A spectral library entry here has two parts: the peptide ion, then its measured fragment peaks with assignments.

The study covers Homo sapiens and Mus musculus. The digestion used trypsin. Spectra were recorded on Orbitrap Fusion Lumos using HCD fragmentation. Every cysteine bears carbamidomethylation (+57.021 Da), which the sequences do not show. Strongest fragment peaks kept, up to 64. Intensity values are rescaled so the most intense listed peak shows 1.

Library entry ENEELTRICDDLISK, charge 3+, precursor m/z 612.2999
147.113: 0.12 = y1
155.082: 0.07
173.092: 0.28
181.061: 0.09
199.072: 0.06
201.087: 0.39
209.056: 0.10
216.135: 0.06 = y2-H2O
221.129: 0.11
226.083: 0.28 = b2-H2O
231.113: 0.07
234.145: 0.36 = y2
241.082: 0.06 = internal-EE-H2O
244.093: 0.10 = b2
249.124: 0.13
259.093: 0.06 = internal-EE
310.104: 0.06
318.145: 0.08
327.131: 0.06
338.099: 0.18
347.230: 0.08 = y3
348.156: 0.11
355.125: 0.19 = b3-H2O
379.216: 0.09
403.125: 0.05
421.136: 0.09
439.147: 0.07
449.131: 0.13
449.204: 0.07
460.314: 0.11 = y4
467.142: 0.13
484.168: 0.11 = b4-H2O
503.275: 0.11
518.225: 0.08
560.297: 0.27 = y9++
575.340: 0.11 = y5
591.351: 0.10
603.314: 0.07
658.356: 0.05 = y11-H2O++
667.362: 1.00 = y11++
670.394: 0.06
672.354: 0.05 = y6-H2O
688.404: 0.97
690.368: 0.12 = y6
722.878: 0.12 = y12-H2O++
731.883: 0.57 = y12++
761.325: 0.06
775.435: 0.69
778.394: 0.07
787.399: 0.11 = y13-H2O++
796.405: 0.48 = y13++
849.903: 0.09
850.401: 0.26 = y7
853.426: 0.08 = y14++
854.416: 0.07
858.910: 0.07
874.410: 0.10
876.483: 0.57
963.482: 0.08 = y8
987.493: 0.14
1023.551: 0.46
1100.577: 0.08
1132.494: 0.05
1229.618: 0.06
Assignment confidence: secure, 99%